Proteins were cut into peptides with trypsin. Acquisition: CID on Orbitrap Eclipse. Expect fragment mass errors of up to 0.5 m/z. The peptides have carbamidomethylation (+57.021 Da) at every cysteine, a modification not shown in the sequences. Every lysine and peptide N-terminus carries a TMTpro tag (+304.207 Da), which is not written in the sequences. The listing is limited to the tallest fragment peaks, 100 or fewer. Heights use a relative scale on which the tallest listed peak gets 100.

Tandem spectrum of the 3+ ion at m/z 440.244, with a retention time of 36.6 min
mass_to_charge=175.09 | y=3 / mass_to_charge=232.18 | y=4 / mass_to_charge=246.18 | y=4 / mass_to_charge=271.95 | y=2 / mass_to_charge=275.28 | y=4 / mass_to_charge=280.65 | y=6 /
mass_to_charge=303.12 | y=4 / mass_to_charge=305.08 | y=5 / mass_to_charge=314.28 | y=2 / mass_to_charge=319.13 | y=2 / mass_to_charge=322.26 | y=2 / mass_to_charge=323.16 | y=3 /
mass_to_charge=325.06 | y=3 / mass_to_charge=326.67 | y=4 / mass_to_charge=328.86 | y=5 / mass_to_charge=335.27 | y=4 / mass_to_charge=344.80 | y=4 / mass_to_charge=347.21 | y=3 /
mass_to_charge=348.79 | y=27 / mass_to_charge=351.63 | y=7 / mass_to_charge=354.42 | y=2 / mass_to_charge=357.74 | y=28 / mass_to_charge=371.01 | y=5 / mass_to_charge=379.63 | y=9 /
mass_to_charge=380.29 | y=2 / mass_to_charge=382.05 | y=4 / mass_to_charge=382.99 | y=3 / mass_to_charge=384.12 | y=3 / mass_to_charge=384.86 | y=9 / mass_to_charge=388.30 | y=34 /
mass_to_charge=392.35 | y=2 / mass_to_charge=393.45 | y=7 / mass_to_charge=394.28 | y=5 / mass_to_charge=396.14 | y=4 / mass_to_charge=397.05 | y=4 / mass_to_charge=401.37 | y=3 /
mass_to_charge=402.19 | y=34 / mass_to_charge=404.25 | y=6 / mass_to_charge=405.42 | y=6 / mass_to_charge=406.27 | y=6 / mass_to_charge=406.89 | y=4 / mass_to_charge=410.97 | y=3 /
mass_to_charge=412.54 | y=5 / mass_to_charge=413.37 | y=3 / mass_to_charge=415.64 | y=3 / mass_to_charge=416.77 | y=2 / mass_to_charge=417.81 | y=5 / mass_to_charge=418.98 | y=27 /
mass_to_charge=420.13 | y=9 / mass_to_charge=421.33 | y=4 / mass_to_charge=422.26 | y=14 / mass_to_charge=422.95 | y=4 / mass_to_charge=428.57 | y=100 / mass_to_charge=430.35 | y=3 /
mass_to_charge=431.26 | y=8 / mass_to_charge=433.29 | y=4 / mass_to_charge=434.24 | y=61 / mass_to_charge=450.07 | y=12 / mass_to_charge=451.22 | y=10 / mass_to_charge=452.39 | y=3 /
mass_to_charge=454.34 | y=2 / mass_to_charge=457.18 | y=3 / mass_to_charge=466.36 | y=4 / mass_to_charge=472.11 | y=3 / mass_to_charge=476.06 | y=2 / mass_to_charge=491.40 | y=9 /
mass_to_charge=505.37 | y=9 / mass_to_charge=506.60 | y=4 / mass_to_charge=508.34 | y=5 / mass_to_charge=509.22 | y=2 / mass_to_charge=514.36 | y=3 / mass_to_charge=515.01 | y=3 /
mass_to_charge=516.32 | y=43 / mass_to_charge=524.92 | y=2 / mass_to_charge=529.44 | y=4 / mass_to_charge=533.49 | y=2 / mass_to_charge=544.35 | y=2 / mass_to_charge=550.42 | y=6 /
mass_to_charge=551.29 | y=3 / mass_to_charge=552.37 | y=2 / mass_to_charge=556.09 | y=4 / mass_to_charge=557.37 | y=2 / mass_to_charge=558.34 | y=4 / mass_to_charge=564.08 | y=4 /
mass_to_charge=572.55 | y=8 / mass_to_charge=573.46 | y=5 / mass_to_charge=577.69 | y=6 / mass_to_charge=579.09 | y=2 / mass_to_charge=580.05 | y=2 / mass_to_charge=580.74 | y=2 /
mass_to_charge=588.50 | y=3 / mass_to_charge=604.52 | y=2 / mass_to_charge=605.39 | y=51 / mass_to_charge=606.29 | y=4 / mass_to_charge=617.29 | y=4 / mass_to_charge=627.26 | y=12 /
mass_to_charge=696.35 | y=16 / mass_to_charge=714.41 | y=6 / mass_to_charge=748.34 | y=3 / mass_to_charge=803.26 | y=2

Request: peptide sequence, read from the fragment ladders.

The neutral mass is 1317.710 Da for the 3+ precursor at m/z 440.244.

y ladder from the C-terminus, baseline water + proton = 19.018:
y1 175.09: +156.07 = R
y3 388.30: +213.21 = possibly G + R, or N + V
y4 516.32: +128.02 = Q
y5 617.29: +100.97 = T
y6 714.41: +97.12 = P
Subtracting the last y ion from MH+: 604.31 = possibly H + Y, or N + W, after taking off the terminal +304.21

The b series is read from the N-terminus and starts from a proton (1.007):
b1 491.40: +490.39 = W with the terminal +304.21
b2 605.39: +113.99 = N

These singly charged ions give only part of the sequence: WNPTQ(213.21 Da)R.

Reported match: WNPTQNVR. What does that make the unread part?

NV weighs 213.111, for the gap of 213.21.
The whole peptide comes to 1317.711 Da, against 1317.710 measured.

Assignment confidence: very high, 98%
Assigned peaks:
y1: 175.09
y6-H2O²⁺: 348.79
y6²⁺: 357.74
y3: 388.30
b4²⁺: 402.19
p-H2O³⁺: 434.24
b1: 491.40
y4: 516.32
b2: 605.39
b2 isotope: 606.29
y5: 617.29
y6: 714.41